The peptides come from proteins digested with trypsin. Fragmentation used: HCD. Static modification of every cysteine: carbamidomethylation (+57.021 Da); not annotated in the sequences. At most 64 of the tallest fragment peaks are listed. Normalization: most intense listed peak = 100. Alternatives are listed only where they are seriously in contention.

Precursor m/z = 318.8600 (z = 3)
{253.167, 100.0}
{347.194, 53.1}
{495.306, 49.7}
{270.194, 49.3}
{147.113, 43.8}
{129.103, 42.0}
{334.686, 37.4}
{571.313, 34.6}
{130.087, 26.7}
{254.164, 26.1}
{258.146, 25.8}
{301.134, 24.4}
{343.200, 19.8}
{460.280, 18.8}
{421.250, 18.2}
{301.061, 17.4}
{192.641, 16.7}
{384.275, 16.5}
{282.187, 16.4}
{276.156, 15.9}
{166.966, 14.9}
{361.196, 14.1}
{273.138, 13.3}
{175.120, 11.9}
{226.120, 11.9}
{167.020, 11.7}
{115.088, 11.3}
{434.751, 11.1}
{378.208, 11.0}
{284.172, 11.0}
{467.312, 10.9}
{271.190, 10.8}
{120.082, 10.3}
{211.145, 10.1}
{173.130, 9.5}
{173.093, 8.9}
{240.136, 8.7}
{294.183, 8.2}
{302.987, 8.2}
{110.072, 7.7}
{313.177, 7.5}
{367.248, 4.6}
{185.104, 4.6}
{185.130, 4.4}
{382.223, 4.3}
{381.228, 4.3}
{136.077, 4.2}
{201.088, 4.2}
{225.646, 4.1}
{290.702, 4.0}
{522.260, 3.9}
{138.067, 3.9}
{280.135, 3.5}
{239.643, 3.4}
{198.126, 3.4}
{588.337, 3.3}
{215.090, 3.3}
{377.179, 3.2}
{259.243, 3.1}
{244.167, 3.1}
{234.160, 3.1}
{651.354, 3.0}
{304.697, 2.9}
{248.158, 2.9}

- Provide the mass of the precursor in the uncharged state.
  953.558 Da, i.e. (m/z − 1.00728) × 3.

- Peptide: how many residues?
  8 residues.

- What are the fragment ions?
  147.113: y1+ | 276.156: y2+ | 347.194: y3+ | 460.280: y4+ | 588.337: y5+ | 343.200: y6++ | 421.250: y7++ | 270.194: b2+ | 367.248: b3+ | 495.306: b4+ | 248.158: b4++ | 304.697: b5++ | 129.103: y1-H2O+ | 130.087: y1-NH3+ | 258.146: y2-H2O+ | 571.313: y5-NH3+ | 334.686: y6-NH3++ | 253.167: b2-NH3+ | 175.120: b3-H2O++ | 239.643: b4-NH3++ | 467.312: a4+ | 173.093: AE-CO internal | 185.130: LA internal | 198.126: PQ-CO internal | 201.088: AE internal | 226.120: PQ internal | 254.164: RP internal | 382.223: RPQ internal

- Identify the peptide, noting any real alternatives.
    LRPQLAEK	90%

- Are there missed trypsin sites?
  None.